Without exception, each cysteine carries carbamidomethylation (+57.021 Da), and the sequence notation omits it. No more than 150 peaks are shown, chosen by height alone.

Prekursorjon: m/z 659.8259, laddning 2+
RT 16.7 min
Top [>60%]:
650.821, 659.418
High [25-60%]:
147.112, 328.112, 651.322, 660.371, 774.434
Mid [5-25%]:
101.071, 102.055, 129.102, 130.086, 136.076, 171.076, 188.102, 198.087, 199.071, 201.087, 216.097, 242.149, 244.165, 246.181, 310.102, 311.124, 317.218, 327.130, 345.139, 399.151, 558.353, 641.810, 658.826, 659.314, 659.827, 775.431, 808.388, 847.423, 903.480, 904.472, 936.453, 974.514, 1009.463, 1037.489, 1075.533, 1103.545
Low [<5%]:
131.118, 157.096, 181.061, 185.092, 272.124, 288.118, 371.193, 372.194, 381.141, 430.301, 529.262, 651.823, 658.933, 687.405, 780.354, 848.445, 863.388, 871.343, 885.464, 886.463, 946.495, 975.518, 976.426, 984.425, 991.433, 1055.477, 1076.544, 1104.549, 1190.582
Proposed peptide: QSEAESEQIAVK
Probability: 99%
Close rivals: none
Mods: none; Molecular formula: C54H91N15O23; Calculated mass: 1317.6412 Da; Explained intensity: 65%; Cleavages seen: 11 of 11; Protein match: SH3 domain-containing protein (NEZAVI_LOCUS10020, A0A9P0HEG1); Position in protein: 347-358; Organism: Nezara viridula; Neutral mass: 1317.637 Da; Order not fixed by the main ion series: none
Peak identities:
101.071: a1
102.055: imm. E
129.102: y1-H2O
130.086: y1-NH3
147.112: y1
188.102: a2
198.087: b2-H2O
199.071: b2-NH3
201.087: internal EA
216.097: b2
242.149: internal QI
246.181: y2
288.118: internal SEA
317.218: y3
327.130: b3-H2O
328.112: b3-NH3
345.139: b3
371.193: internal EQI
399.151: b4-NH3
430.301: y4
558.353: y5
650.821: prec-H2O(2+)
651.322: prec-H2O(2+) 13C
651.823: prec-H2O(2+) 13C2
659.827: prec(2+)
687.405: y6
774.434: y7
775.431: y7 13C
871.343: b8-H2O
885.464: y8-H2O
886.463: y8-H2O 13C
903.480: y8
974.514: y9
975.518: y9 13C
984.425: b9-H2O
1055.477: b10-H2O
1103.545: y10
1104.549: y10 13C
1190.582: y11

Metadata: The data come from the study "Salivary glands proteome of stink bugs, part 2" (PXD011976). Species of origin: Nezara viridula. Recorded for this sample: material: salivary glands; sex and stage: mature female; extract: soluble protein extract, trypsin digest. Protease used: trypsin. Analysis was carried out on Q Exactive Plus.